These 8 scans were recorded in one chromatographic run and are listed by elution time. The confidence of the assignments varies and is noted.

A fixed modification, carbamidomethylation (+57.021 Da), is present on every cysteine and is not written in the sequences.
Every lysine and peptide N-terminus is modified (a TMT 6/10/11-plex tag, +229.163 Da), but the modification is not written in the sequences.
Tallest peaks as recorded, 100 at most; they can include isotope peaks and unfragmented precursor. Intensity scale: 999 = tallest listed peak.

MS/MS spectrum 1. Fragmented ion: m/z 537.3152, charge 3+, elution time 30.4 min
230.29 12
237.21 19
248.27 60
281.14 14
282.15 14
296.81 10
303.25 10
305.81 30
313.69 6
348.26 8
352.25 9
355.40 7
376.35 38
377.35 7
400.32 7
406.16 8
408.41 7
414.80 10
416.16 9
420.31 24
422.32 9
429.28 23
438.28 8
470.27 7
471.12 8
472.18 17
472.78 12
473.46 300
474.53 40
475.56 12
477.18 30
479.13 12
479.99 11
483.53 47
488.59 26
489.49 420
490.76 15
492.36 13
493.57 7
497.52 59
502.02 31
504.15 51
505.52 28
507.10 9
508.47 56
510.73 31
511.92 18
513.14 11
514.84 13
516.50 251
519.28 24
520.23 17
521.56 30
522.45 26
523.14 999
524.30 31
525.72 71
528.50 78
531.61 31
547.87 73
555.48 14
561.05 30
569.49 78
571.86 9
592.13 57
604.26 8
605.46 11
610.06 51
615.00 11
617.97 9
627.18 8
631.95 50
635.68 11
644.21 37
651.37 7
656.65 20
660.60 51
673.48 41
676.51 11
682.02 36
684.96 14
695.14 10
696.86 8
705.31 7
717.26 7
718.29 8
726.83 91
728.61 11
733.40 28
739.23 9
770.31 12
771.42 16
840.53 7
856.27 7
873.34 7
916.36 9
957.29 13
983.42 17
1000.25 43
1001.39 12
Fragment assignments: no ion series assigned
Hits: not identified

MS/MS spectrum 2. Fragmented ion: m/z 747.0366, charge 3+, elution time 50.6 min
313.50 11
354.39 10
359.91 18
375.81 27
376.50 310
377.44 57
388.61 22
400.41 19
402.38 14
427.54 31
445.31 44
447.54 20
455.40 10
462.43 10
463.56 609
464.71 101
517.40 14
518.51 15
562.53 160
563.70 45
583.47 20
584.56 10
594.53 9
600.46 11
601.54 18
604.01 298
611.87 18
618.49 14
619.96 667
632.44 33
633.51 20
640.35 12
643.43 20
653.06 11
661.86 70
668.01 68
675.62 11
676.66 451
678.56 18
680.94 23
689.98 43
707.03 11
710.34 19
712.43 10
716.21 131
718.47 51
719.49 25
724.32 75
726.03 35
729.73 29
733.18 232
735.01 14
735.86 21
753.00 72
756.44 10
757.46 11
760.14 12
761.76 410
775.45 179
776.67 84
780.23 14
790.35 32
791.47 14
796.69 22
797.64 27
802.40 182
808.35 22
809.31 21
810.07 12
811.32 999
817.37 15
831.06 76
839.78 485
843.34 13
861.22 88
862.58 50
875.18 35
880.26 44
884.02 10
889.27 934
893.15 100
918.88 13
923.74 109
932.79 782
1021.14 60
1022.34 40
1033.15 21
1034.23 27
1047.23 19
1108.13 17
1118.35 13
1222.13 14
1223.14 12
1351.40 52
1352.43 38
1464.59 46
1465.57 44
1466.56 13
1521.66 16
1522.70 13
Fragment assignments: no ion series assigned
Hits: not identified

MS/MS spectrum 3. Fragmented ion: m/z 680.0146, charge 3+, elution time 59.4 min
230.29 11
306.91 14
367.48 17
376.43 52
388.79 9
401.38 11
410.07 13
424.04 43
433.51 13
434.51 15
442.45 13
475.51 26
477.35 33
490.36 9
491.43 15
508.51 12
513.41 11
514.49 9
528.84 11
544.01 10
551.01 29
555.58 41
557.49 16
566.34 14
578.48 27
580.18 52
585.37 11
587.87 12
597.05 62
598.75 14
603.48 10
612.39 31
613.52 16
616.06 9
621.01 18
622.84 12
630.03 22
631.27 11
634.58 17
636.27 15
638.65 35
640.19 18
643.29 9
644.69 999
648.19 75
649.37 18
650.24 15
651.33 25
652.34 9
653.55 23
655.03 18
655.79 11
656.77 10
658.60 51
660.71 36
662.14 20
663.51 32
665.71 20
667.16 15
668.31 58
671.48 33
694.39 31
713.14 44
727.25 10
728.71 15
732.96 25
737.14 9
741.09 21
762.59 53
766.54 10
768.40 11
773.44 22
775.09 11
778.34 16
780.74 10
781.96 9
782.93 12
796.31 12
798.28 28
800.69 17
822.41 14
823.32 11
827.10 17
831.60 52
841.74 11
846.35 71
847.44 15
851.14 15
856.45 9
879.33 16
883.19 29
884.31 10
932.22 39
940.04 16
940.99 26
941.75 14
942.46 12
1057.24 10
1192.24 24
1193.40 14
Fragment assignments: 597.05 = y10++; 653.55 = y11++; 846.35 = b5; 578.48 = b8++; 477.35 = a2; 644.69 = y11-H2O++ or y11-NH3++; 847.44 = b5 iso1
Hits:
- QM(ox)NNIPLVSETNNYR: 95%
Modified residues: oxidation on M2
Calculated mass: 2037.0152 Da
Mass error: +3.3 ppm
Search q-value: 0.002
Residues the ladder does not order: Q1-N4, P6-V8, S9-R15

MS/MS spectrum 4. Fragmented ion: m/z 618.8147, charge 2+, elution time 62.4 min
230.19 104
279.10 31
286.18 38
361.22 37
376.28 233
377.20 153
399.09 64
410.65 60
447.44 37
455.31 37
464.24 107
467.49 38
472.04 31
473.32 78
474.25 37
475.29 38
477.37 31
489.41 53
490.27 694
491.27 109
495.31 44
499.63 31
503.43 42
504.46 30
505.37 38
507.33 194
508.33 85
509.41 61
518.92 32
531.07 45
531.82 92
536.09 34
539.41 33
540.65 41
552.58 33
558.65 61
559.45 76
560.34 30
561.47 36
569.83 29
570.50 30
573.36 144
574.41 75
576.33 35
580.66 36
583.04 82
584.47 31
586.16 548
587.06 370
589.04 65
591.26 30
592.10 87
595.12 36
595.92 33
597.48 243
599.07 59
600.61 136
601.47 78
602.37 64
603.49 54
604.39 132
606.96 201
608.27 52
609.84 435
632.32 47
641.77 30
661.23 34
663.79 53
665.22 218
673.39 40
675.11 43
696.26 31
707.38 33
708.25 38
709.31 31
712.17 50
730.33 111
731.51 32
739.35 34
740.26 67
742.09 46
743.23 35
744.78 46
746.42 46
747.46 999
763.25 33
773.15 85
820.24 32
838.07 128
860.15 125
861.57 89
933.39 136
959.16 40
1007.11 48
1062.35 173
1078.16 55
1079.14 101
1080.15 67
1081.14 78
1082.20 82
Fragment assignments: 490.27 = y3; 773.15 = y6; 860.15 = y7; 464.24 = b2; 632.32 = b4; 747.46 = b5; 933.39 = b6; 1062.35 = b7; 609.84 = precursor-H2O++; 491.27 = y3 iso1
Hits:
- FSPADWER: 90%
Modified residues: only the fixed ones
Calculated mass: 1235.6138 Da
Mass error: +0.9 ppm
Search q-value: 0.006
Residues the ladder does not order: P3-A4

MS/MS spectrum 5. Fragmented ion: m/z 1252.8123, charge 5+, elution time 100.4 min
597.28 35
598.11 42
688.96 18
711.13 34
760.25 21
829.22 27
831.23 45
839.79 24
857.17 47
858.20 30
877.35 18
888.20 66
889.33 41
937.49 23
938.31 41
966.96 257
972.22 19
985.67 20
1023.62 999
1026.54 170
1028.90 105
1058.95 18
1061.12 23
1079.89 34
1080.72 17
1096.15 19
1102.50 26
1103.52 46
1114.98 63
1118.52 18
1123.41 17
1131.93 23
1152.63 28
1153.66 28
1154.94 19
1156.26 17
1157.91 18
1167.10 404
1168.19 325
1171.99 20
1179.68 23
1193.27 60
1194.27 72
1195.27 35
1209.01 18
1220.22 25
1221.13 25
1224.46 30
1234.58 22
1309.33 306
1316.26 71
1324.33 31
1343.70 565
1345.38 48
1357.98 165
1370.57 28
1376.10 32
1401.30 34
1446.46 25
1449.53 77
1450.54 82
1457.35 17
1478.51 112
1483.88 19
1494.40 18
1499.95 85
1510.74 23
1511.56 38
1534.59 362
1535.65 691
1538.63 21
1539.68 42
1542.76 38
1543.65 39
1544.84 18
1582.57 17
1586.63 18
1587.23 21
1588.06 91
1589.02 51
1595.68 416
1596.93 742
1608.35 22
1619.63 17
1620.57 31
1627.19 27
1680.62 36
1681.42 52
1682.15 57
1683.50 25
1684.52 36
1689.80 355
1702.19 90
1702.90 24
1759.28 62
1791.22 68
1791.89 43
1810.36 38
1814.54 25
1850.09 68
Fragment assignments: no ion series assigned
Hits: not identified

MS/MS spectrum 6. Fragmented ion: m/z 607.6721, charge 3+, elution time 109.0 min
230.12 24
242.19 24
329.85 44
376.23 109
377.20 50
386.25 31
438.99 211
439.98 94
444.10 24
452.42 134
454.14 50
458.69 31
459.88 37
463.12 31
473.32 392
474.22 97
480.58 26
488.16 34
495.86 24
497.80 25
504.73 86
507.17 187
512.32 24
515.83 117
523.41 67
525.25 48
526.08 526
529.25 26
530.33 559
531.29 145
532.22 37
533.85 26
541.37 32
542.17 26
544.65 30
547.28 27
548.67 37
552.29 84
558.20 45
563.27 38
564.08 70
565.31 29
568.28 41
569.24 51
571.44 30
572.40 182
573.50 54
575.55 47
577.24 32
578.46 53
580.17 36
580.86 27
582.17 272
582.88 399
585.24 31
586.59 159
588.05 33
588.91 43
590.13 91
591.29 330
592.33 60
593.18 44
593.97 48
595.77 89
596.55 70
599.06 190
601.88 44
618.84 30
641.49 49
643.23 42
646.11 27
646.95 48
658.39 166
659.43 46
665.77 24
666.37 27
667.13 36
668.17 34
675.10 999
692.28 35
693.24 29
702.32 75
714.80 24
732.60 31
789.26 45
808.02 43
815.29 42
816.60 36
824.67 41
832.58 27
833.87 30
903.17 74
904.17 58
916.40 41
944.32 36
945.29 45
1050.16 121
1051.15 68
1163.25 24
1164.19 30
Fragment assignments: 376.23 = y1; 473.32 = y2; 530.33 = y3; 658.39 = y4; 590.13 = y8++; 452.42 = b6++; 526.08 = b7++; 582.17 = b8++; 675.10 = b10++; 512.32 = y3-H2O; 474.22 = y2 iso1; 531.29 = y3 iso1; 659.43 = y4 iso1
Hits:
- ADVQMEFIQGPK: 99%
Modified residues: only the fixed ones
Calculated mass: 1819.9908 Da
Mass error: +2.0 ppm
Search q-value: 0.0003
Residues the ladder does not order: A1-Q4, M5-E6

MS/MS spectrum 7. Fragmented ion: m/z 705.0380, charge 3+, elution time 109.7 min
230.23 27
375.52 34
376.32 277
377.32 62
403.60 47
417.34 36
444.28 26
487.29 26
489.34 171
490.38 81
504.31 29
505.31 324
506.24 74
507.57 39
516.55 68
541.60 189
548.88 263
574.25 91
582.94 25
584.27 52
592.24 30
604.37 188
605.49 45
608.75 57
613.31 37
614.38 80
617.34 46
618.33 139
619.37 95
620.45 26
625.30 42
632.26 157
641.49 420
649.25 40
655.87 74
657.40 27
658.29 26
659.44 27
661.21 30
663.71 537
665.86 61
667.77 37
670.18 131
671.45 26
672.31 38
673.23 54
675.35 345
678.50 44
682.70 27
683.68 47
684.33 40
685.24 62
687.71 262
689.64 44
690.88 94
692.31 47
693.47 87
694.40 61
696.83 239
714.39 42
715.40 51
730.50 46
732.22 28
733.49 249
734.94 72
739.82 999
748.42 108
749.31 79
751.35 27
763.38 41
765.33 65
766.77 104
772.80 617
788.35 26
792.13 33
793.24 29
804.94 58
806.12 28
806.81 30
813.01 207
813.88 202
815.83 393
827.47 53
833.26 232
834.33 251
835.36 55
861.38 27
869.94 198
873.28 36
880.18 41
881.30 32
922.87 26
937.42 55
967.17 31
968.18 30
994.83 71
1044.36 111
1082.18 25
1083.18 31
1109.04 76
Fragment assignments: no ion series assigned
Hits: no peptide assigned

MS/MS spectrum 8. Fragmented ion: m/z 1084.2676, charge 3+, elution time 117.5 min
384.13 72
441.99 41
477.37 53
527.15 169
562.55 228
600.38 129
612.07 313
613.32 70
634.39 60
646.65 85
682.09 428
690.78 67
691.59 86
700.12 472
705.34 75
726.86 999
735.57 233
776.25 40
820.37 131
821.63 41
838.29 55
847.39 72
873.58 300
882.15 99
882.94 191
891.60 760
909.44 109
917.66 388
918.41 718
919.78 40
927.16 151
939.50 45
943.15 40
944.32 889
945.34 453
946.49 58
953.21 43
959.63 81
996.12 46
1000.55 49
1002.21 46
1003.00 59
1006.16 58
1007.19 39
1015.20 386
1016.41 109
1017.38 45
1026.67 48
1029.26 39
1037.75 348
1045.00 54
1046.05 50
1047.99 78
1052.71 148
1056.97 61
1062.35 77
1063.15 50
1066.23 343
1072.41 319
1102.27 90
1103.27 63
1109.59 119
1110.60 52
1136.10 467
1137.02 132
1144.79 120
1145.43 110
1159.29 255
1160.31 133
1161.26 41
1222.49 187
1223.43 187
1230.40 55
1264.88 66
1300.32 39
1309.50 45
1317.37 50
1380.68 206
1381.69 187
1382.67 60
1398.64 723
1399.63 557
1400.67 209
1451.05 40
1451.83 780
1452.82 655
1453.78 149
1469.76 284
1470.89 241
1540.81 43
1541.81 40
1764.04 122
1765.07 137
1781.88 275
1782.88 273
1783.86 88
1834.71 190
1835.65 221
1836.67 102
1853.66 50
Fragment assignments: no ion series assigned
Hits: unidentified

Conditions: Sample source (organism): Homo sapiens. Experimental condition: run type: fraction series; material: hiPSC-derived pancreatic endocrine cells and adult pancreatic islets (mixed in TMT pool); extract: basic pH reversed-phase peptide fraction. Proteins were proteolysed with trypsin. Note that the data were acquired on Orbitrap Fusion with CID fragmentation. Fragments were measured at unit resolution, so match them within 0.5 m/z.